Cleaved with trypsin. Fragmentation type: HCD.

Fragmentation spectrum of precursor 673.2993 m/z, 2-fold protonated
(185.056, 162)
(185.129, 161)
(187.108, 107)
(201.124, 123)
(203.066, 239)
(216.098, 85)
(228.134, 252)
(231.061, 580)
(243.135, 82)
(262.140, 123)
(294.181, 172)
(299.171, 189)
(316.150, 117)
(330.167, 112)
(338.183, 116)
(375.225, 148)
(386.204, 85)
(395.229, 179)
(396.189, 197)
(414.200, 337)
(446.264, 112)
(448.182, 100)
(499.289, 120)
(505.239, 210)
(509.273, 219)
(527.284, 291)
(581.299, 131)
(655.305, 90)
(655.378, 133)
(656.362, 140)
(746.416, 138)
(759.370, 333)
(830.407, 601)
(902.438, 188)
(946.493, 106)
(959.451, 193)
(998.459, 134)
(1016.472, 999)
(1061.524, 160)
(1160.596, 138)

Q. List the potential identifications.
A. DDVGEASYNTFK (confident, 99%)

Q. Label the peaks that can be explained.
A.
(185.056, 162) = ?
(185.129, 161) = ?
(187.108, 107) = ?
(201.124, 123) = ?
(203.066, 239) = a2
(216.098, 85) = NT internal
(228.134, 252) = ?
(231.061, 580) = b2
(243.135, 82) = ?
(262.140, 123) = ?
(294.181, 172) = y2
(299.171, 189) = ?
(316.150, 117) = ?
(330.167, 112) = ?
(338.183, 116) = ?
(375.225, 148) = ?
(386.204, 85) = ?
(395.229, 179) = y3
(396.189, 197) = ?
(414.200, 337) = ?
(446.264, 112) = ?
(448.182, 100) = ?
(499.289, 120) = ?
(505.239, 210) = ?
(509.273, 219) = y4
(527.284, 291) = ?
(581.299, 131) = ?
(655.305, 90) = y5-NH3
(655.378, 133) = ?
(656.362, 140) = ?
(746.416, 138) = ?
(759.370, 333) = y6
(830.407, 601) = y7
(902.438, 188) = ?
(946.493, 106) = ?
(959.451, 193) = y8
(998.459, 134) = y9-H2O
(1016.472, 999) = y9
(1061.524, 160) = ?
(1160.596, 138) = ?

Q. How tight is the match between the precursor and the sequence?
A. The calculated m/z equals 673.2990; accordingly, the error equals +0.5 ppm.

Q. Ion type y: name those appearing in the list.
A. y2, y3, y4, y6, y7, y8 and y9.

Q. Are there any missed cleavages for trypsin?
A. No missed cleavages.

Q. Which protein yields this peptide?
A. Lysine--tRNA ligase (lysS, Q8KCM7), residues 101 to 112.